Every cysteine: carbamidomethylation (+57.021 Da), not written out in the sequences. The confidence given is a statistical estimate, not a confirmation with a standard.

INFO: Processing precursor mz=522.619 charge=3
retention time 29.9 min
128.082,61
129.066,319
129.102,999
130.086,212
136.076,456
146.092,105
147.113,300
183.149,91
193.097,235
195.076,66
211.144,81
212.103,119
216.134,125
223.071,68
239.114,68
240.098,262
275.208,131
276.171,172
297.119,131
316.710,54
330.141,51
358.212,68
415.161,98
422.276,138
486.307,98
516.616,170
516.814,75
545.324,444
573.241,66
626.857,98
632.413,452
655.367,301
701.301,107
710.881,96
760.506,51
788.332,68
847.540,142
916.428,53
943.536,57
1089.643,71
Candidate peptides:
#1 QQGYGGQSKPIFKK, 99%
Calculated mass: 1564.8362 Da | Explained intensity: 83% | Cleavages seen: 10 of 13 | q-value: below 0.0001 | Protein's organism: Trichoplusia ni | Stretches of unproven order: G6-Q7, P10-I11
Peak labels:
y1-H2O: 129.102
y1-NH3: 130.086
imm(Y): 136.076
y1: 147.113
int. PI-CO: 183.149
int. PI: 211.144
int. SK: 216.134
b2-H2O: 239.114
b2-NH3: 240.098
y2: 275.208
int. FK: 276.171
b3-NH3: 297.119
y5 2+: 316.710
int. GGQS: 330.141
int. PIF: 358.212
y3: 422.276
int. KPIF: 486.307
parent-H2O 3+: 516.616
y9 2+: 516.814
y10 2+: 545.324
b6-H2O: 573.241
y11 2+: 626.857
y5: 632.413
y12 2+: 655.367
b7-H2O: 701.301
y13-NH3 2+: 710.881
y6: 760.506
b8-H2O: 788.332
y7: 847.540
b9-H2O: 916.428
y10: 1089.643

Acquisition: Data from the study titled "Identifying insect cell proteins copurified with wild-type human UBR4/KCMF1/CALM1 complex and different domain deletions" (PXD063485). Organism of origin: Trichoplusia ni. The sample: strain: High Five cells; material: purified recombinant human UBR4/KCMF1/CALM1 complex with copurified insect proteins; extract: HisTrap affinity and size-exclusion purification. Protein digestion was performed with trypsin. Instrument: Orbitrap Exploris 480 (fragmentation by HCD).